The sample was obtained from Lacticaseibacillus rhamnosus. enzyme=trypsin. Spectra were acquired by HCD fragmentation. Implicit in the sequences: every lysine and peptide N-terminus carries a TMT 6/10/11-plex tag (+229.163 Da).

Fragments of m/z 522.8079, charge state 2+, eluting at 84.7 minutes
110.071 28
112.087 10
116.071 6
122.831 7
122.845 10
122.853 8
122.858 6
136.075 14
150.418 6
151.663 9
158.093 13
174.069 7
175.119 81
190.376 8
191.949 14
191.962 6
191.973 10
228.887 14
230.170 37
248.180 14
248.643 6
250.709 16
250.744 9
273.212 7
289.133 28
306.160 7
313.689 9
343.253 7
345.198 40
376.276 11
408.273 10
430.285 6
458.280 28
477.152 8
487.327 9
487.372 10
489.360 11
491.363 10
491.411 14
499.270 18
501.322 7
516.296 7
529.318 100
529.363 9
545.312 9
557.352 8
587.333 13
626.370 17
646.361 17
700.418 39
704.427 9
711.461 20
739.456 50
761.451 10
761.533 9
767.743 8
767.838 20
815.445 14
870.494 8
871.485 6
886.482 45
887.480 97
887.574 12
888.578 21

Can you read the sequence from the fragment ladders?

The precursor has m/z 522.8079 and charge 2+, which gives a neutral mass of 1043.601 Da.

y ions in order from the C-terminus, measured from water plus a proton (19.018):
y1 175.119: +156.101 = R
y2 306.160: +131.041 = M
y4 516.296: +210.136 = a gap, perhaps L/I + P
y5 587.333: +71.037 = A
y6 700.418: +113.085 = L/I
Whole peptide (MH+) minus the last y ion: 344.19 = D with the terminal +229.16

Here is the b series, read from the N-terminus and starting from a proton (1.007):
b1 345.198: +344.191 = D with the terminal +229.16
b2 458.280: +113.082 = L/I
b3 529.318: +71.038 = A
b4 626.370: +97.052 = P
b5 739.456: +113.086 = L/I
b6 870.494: +131.038 = M
From: last b ion; to: whole peptide (MH+ - H2O); difference: 156.10 = R

Answer: the peptide is DLAPIMR, with calculated mass 1043.600 Da. The ladders do not distinguish L from I.

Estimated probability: 0.99
Peak labels: 112.087 -> immonium R-NH3, 158.093 -> y1-NH3, 175.119 -> y1, 230.170 -> intact tag, 289.133 -> y2-NH3, 306.160 -> y2, 345.198 -> b1, 430.285 -> a2, 458.280 -> b2, 499.270 -> y4-NH3, 501.322 -> a3, 516.296 -> y4, 529.318 -> b3, 587.333 -> y5, 626.370 -> b4, 700.418 -> y6, 711.461 -> a5, 739.456 -> b5, 870.494 -> b6